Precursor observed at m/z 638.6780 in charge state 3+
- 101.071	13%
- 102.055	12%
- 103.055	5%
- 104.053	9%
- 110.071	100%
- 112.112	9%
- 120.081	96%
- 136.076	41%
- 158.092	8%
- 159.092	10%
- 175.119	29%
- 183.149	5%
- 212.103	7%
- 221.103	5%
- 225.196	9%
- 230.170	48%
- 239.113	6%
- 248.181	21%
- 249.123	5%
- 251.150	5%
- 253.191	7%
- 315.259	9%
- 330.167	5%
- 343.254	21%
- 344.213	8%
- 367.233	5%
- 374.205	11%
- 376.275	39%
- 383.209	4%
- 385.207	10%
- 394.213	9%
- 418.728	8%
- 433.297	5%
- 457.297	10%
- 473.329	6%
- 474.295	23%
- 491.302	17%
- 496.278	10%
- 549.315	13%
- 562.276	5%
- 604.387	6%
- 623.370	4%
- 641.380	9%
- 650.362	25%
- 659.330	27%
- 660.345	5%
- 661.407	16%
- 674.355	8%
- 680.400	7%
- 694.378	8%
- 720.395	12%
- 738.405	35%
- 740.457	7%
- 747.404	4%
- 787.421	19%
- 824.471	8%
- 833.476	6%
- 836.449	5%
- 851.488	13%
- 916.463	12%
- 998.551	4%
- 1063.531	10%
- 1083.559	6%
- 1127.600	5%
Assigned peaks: [(175.119, "y(1)"), (549.315, "y(4)"), (650.362, "y(5)"), (787.421, "y(6)"), (394.213, "y(6)++"), (916.463, "y(7)"), (1063.531, "y(8)"), (343.254, "b(1)"), (474.295, "b(2)"), (738.405, "b(4)"), (851.488, "b(5)"), (998.551, "b(6)"), (1127.600, "b(7)"), (158.092, "y(1)-NH3"), (385.207, "y(6)-H2O++"), (720.395, "b(4)-H2O"), (833.476, "b(5)-H2O"), (674.355, "b(9)-H2O++"), (315.259, "a(1)"), (221.103, "int(HT-H2O)"), (239.113, "int(HT)"), (249.123, "int(TF)"), (101.071, "Imm-Q"), (102.055, "Imm-E"), (104.053, "Imm-M"), (110.071, "Imm-H"), (120.081, "Imm-F"), (136.076, "Imm-Y"), (230.170, "intact tag")]
Possible identities:
  [TMT6plex]-IMYTIFEHTFQVR, probability 99%
Chemical formula: C87[13C]4H137N20[15N]O22S
Mass error: +2.6 ppm
Bond coverage: 9 of 12
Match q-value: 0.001
Protein match: Glycine--tRNA ligase (GARS1, A0A669F843)
Location: 632-644
Protein's organism: Oreochromis niloticus
Observed mass: 1913.012 Da

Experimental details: Material from Oreochromis niloticus niloticus was analysed. The sample: fraction: 10. The digesting enzyme was trypsin. MS instrument: Q Exactive | fragmentation: HCD.